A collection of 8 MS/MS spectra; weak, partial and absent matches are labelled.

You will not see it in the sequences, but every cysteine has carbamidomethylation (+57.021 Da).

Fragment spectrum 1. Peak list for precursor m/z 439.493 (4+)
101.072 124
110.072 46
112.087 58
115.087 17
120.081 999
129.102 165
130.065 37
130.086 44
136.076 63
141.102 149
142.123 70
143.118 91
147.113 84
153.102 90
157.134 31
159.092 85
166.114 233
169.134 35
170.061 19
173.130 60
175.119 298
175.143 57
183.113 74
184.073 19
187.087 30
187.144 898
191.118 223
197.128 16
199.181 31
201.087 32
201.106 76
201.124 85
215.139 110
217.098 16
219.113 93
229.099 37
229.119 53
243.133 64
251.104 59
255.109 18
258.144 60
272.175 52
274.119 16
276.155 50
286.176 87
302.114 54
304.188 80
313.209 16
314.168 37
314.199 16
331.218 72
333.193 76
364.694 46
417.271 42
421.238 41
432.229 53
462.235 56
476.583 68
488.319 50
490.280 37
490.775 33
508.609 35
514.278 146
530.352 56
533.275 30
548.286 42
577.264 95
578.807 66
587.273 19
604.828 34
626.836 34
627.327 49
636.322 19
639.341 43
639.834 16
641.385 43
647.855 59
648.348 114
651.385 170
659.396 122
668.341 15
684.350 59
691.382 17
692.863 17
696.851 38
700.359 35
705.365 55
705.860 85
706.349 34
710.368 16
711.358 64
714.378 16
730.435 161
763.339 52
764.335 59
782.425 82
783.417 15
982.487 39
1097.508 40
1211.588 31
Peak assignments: 175.12 -> y1 +R, 331.22 -> y2 +R, 166.11 -> y2^2, 364.69 -> y6^2, 421.24 -> y7^2 +I, 333.19 -> y8^3 +R, 714.38 -> y12^2, 476.58 -> y12^3, 514.28 -> y13^3 +L, 215.14 -> b2 +TI, 313.21 -> y2-18, 710.37 -> y6-18, 711.36 -> y6-17, 490.28 -> y8-18^2, 490.78 -> y8-17^2, 548.29 -> y9-17^2, 604.83 -> y10-17^2, 647.86 -> y11-18^2, 648.35 -> y11-17^2, 705.37 -> y12-18^2, 705.86 -> y12-17^2, 197.13 -> b2-18, 187.14 -> a2, 112.09 -> imm R-17
Candidate: TILDSLDRIPNADRR
Match probability: 99%
Competing matches: nothing close
Calculated monoisotopic mass: 1753.9435 Da
Precursor neutral mass: 1753.943 Da
Residues the ladder does not order: T1-I2, D4-D7, P10-D13

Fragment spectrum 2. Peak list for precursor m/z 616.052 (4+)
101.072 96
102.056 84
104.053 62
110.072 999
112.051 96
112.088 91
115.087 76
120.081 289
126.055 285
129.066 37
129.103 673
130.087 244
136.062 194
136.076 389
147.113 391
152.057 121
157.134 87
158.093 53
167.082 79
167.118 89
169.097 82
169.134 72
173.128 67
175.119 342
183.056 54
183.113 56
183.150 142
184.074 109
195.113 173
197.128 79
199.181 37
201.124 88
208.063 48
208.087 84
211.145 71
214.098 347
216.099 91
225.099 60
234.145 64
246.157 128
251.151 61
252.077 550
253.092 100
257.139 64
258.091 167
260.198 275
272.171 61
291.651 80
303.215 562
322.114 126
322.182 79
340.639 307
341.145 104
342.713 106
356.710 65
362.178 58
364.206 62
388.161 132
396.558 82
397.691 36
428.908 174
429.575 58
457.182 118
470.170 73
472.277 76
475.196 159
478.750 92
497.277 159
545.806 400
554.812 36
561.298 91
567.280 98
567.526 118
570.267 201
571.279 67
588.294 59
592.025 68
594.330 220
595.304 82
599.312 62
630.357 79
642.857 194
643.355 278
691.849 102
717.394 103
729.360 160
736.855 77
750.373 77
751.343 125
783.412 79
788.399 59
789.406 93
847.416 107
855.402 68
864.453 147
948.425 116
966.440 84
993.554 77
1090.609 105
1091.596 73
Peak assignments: 175.12 -> y1 +R, 303.22 -> y2 +K, 643.36 -> y5 +PQD, 322.18 -> y5^2, 691.85 -> y12^2, 388.16 -> b3 +SYH, 475.20 -> b4 +S, 751.34 -> b6 +IY, 966.44 -> b8 +SQ, 158.09 -> y1-17, 783.41 -> y7-98, 993.55 -> y9-98, 497.28 -> y9-98^2, 1090.61 -> y10-98, 545.81 -> y10-98^2, 594.33 -> y11-98^2, 642.86 -> y12-98^2, 847.42 -> y15-17^2, 457.18 -> b4-18, 570.27 -> b5-18, 948.43 -> b8-18, 341.15 -> internal-PQD, 101.07 -> imm Q, 110.07 -> imm H, 112.09 -> imm R-17, 136.08 -> imm Y
Candidate: SYHSIYSQIPPPPLAS[+79.9663]PQDKR
Match probability: 99%
Competing matches: nothing close
Calculated monoisotopic mass: 2460.1839 Da
Precursor neutral mass: 2460.179 Da
Residues the ladder does not order: S1-H3, I5-Y6, S7-Q8, P10-S16, P17-D19

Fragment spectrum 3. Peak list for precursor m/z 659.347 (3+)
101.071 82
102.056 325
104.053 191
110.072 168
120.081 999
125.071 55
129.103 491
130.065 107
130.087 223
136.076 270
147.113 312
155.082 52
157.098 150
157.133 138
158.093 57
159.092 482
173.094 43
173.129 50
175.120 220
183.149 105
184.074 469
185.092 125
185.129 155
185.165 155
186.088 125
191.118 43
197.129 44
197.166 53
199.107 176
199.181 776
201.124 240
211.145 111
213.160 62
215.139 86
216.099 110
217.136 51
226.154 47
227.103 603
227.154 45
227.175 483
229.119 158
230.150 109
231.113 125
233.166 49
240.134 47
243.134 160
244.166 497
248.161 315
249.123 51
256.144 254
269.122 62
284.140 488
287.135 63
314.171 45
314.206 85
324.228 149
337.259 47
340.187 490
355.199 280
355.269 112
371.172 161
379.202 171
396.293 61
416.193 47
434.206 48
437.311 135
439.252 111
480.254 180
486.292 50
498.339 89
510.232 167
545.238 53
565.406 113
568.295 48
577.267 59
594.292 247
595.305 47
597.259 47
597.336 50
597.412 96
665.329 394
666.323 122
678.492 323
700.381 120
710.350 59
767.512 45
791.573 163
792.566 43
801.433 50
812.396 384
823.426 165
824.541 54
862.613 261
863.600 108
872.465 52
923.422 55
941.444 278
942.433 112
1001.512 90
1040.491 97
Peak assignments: 147.11 -> y1 +K, 248.16 -> y2 +T, 379.20 -> y3 +M, 480.25 -> y4 +T, 594.29 -> y5 +N, 665.33 -> y6 +A, 812.40 -> y7 +F, 941.44 -> y8 +E, 227.18 -> b2 +LL, 314.21 -> b3 +S, 597.34 -> b5 +PW, 823.43 -> b7 +PE, 129.10 -> y1-18, 130.09 -> y1-17, 230.15 -> y2-18, 577.27 -> y5-17, 923.42 -> y8-18, 568.30 -> y10-18^2, 199.18 -> a2, 269.12 -> internal-ANT-18, 287.14 -> internal-ANT, 340.19 -> internal-PEL, 371.17 -> internal-SPW, 434.21 -> internal-FANT, 439.25 -> internal-PELV, 510.23 -> internal-PWPE, 102.06 -> imm E, 104.05 -> imm M, 120.08 -> imm F, 159.09 -> imm W
Candidate: LLSPWPELVEFANTMTK
Match probability: 99%
Competing matches: nothing close
Calculated monoisotopic mass: 1975.0125 Da
Precursor neutral mass: 1975.019 Da
Residues the ladder does not order: P4-W5, P6-E7, L8-V9

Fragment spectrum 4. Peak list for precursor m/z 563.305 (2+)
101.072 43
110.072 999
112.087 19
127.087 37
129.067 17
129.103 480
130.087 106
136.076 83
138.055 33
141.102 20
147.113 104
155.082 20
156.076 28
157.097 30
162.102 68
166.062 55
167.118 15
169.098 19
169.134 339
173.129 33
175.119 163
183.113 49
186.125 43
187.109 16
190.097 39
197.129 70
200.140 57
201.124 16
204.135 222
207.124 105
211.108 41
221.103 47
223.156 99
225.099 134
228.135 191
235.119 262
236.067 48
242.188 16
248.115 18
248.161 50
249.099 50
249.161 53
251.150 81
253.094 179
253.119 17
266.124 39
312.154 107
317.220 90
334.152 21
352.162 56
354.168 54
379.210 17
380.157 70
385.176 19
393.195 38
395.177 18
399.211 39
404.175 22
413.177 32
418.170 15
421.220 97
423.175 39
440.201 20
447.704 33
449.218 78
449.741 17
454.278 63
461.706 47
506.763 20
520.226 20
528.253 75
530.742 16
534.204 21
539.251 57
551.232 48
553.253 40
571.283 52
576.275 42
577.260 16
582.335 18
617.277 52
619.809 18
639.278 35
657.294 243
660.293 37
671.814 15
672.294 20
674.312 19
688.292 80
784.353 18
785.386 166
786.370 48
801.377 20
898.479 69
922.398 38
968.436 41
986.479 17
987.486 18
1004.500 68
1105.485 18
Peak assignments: 175.12 -> y1 +R, 399.21 -> y3 +SH, 528.25 -> y4 +E, 657.29 -> y5 +E, 785.39 -> y6 +K, 393.20 -> y6^2, 898.48 -> y7 +L, 449.74 -> y7^2, 506.76 -> y8^2 +N, 228.14 -> b2 +LN, 639.28 -> y5-18, 211.11 -> b2-17, 200.14 -> a2, 110.07 -> imm H, 112.09 -> imm R-17
Candidate: LNLKEESHR
Match probability: 99%
Competing matches: nothing close
Calculated monoisotopic mass: 1124.5938 Da
Precursor neutral mass: 1124.595 Da
Residues the ladder does not order: S7-H8

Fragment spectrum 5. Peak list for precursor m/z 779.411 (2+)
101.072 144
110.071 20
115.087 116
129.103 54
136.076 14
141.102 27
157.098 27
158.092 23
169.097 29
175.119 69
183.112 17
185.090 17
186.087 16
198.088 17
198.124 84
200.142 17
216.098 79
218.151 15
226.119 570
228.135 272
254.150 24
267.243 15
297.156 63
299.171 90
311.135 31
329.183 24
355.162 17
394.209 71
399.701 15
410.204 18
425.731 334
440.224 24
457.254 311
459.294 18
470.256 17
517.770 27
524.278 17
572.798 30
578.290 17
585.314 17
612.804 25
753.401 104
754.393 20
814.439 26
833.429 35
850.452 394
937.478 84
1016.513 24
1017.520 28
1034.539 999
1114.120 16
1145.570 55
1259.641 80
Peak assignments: 175.12 -> y1 +R, 457.25 -> y4 +PGQ, 585.31 -> y5 +Q, 753.40 -> y7 +PA, 850.45 -> y8 +P, 425.73 -> y8^2, 937.48 -> y9 +S, 1034.54 -> y10 +P, 517.77 -> y10^2, 1259.64 -> y12 +PQ, 228.14 -> b2 +LN, 299.17 -> b3 +A, 524.28 -> b5 +PQ, 158.09 -> y1-17, 440.22 -> y4-17, 833.43 -> y8-17, 1016.51 -> y10-18, 1017.52 -> y10-17, 1145.57 -> y11-17, 572.80 -> y11-18^2, 200.14 -> a2, 141.10 -> internal-AP-28, 169.10 -> internal-AP, 186.09 -> internal-NA, 198.12 -> internal-PQ-28, 226.12 -> internal-PQ, 297.16 -> internal-APQ, 394.21 -> internal-APQP, 410.20 -> internal-PQPS, 578.29 -> internal-PSPPAQ, 101.07 -> imm Q
Candidate: LNAPQPSPPAQPGQR
Match probability: 99%
Competing matches: nothing close
Calculated monoisotopic mass: 1556.8059 Da
Precursor neutral mass: 1556.807 Da
Residues the ladder does not order: L1-N2, P4-Q5, P9-A10, P12-Q14

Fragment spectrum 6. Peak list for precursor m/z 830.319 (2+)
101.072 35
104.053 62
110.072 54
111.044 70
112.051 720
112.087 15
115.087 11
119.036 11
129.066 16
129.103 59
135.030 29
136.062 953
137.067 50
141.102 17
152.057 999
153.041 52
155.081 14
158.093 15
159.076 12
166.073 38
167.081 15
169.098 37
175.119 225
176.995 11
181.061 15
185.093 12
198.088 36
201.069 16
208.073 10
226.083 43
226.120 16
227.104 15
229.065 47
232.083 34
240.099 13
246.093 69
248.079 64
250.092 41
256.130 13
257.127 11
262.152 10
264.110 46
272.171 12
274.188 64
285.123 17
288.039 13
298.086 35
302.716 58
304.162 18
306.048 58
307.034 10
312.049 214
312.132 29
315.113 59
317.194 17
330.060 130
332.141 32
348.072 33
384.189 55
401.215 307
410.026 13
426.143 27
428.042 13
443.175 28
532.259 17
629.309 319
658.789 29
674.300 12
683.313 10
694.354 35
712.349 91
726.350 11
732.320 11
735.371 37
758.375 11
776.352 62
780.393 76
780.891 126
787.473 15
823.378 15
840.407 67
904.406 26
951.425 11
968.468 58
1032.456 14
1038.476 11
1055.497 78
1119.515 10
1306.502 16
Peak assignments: 175.12 -> y1 +R, 304.16 -> y2 +E, 401.22 -> y3 +P, 532.26 -> y4 +M, 629.31 -> y5 +P, 776.35 -> y6 +M[+15.9949], 904.41 -> y7 +Q, 1032.46 -> y8 +Q, 246.09 -> b2 +MN, 158.09 -> y1-17, 384.19 -> y3-17, 712.35 -> y6-64, 840.41 -> y7-64, 968.47 -> y8-64, 658.79 -> y11-98^2, 229.07 -> b2-17, 315.11 -> b3-18, 443.18 -> b4-18, 101.07 -> imm Q, 104.05 -> imm M, 112.09 -> imm R-17
Candidate: MNSQS[+79.9663]QQM[+15.9949]PMPER
Match probability: 70%
Competing matches: MNS[+79.9663]QSQQM[+15.9949]PMPER (30%)
The doubt is over which residue is modified.
Precursor neutral mass: 1658.623 Da

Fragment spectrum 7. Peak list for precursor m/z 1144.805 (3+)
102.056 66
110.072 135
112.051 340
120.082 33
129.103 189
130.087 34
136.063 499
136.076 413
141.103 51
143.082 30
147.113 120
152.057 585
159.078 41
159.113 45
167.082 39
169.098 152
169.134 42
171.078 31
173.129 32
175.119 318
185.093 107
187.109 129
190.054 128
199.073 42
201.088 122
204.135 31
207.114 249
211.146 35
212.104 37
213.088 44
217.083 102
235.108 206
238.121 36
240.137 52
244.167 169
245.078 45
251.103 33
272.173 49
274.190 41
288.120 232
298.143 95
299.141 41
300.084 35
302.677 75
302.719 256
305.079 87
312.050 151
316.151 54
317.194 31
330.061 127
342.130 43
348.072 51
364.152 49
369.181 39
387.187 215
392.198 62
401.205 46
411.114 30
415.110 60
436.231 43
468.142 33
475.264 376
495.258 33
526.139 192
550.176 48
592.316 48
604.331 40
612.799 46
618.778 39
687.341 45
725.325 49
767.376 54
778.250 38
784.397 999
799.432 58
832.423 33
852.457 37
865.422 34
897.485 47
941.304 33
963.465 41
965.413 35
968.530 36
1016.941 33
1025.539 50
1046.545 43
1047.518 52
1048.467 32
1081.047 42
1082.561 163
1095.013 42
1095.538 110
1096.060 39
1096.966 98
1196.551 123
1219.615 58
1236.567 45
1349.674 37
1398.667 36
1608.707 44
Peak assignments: 147.11 -> y1 +K, 392.20 -> y4 +GGM, 592.32 -> y6 +SL, 1236.57 -> y11, 618.78 -> y11^2, 187.11 -> b2 +VS, 316.15 -> b3 +E, 387.19 -> b4 +A, 129.10 -> y1-18, 130.09 -> y1-17, 169.10 -> b2-18, 298.14 -> b3-18, 369.18 -> b4-18, 159.11 -> a2, 102.06 -> imm E
Candidate: VSEAIS[+79.9663]EGGDAGDEDSVTGQPDEREDDSLGGMK
Match probability: 30%
Competing matches: VSEAISEGGDAGDEDSVT[+79.9663]GQPDEREDDSLGGMK (15%); VSEAISEGGDAGDEDS[+79.9663]VTGQPDEREDDSLGGMK (15%); another sequence or form (40%)
The doubt is over which residue is modified.
Precursor neutral mass: 3431.393 Da

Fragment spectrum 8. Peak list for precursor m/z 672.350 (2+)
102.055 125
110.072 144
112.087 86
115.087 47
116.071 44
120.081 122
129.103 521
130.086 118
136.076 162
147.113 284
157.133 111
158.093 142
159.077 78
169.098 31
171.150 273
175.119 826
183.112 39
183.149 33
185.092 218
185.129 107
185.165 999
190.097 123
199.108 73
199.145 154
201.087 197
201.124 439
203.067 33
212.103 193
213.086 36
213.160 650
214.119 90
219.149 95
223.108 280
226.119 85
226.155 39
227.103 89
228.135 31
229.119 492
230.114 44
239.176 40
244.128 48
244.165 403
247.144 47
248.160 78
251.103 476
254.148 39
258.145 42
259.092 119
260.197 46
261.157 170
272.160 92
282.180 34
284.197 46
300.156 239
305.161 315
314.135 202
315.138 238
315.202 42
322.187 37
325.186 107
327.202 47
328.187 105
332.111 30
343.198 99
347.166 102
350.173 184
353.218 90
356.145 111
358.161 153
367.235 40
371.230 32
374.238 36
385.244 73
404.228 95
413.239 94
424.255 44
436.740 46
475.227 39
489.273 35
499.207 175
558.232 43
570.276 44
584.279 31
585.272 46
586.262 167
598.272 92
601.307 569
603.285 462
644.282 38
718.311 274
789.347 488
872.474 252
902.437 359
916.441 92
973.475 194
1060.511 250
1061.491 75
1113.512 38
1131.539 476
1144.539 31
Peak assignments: 175.12 -> y1 +R, 347.17 -> y3 +GD, 475.23 -> y4 +Q, 603.29 -> y5 +Q, 718.31 -> y6 +D, 789.35 -> y7 +A, 902.44 -> y8 +L, 973.48 -> y9 +A, 1060.51 -> y10 +S, 1131.54 -> y11 +A, 213.16 -> b2 +LV, 284.20 -> b3 +A, 371.23 -> b4 +S, 158.09 -> y1-17, 585.27 -> y5-18, 586.26 -> y5-17, 353.22 -> b4-18, 424.26 -> b5-18, 185.17 -> a2, 212.10 -> internal-ASA-18, 230.11 -> internal-ASA, 254.15 -> internal-SAL-18, 258.15 -> internal-VAS, 272.16 -> internal-SAL, 300.16 -> internal-LAD, 343.20 -> internal-ASAL, 112.09 -> imm R-17
Candidate: LVASALADQQGDR
Match probability: 99%
Competing matches: nothing close
Calculated monoisotopic mass: 1342.6841 Da
Precursor neutral mass: 1342.685 Da
Residues the ladder does not order: L1-V2, G11-D12

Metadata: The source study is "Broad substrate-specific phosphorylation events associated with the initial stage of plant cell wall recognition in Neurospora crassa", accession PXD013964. In terms of species, the sample is from Neurospora crassa. Proteins were digested with trypsin. For these measurements the instrument was Q Exactive.